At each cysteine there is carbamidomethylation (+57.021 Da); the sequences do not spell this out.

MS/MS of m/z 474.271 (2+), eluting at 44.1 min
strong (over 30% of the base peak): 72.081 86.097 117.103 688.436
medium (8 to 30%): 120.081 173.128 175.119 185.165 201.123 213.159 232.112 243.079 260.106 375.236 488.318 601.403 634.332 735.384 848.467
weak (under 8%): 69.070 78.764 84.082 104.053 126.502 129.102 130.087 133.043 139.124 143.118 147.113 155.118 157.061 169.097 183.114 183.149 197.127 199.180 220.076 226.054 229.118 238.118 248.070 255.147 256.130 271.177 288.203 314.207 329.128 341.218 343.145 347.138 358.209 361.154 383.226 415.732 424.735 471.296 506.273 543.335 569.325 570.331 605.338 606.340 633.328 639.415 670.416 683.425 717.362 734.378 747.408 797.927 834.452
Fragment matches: y1 +R at 175.119, y2 +L at 288.203, y3 +S at 375.236, y4 +L at 488.318, y5 +I at 601.403, y6 +S at 688.436, y7 +C at 848.467, y7^2 at 424.735, b2 +VC at 260.106, b3 +S at 347.138, y2-NH3 at 271.177, y3-NH3 at 358.209, y4-NH3 at 471.296, y7-H2O^2 at 415.732, b3-H2O at 329.128, a2 at 232.112, int(SI-CO) at 173.128, int(SI-H2O) at 183.114, int(SI) at 201.123, int(CS-CO) at 220.076, int(CS) at 248.070, int(SIL) at 314.207, int(CSI-H2O) at 343.145, int(CSI) at 361.154, imm(V) at 72.081, imm(L/I) at 86.097, imm(C(cam)) at 133.043
Peptide candidates:
  VCSILSLR (prob. 0.99)
Calculated monoisotopic mass: 946.5270 Da
Explained intensity: 65%
Bonds covered: 7 of 7
From protein: Annexin (SMACR_07326, A0A8S8ZIC3)
Location: 451-458
Species: Sordaria macrospora
Neutral mass: 946.527 Da
Residues the ladder does not order: none

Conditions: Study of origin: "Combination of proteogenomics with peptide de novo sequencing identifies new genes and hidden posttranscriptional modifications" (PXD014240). Species sampled: Sordaria macrospora. The sample: strain: R19027 (wild type); genotype: wild type; genome: PRJNA391581; material: mycelium; time: 7 days; medium: BMM liquid medium; method: trypsin digestion, pH 8. Proteolysis: trypsin.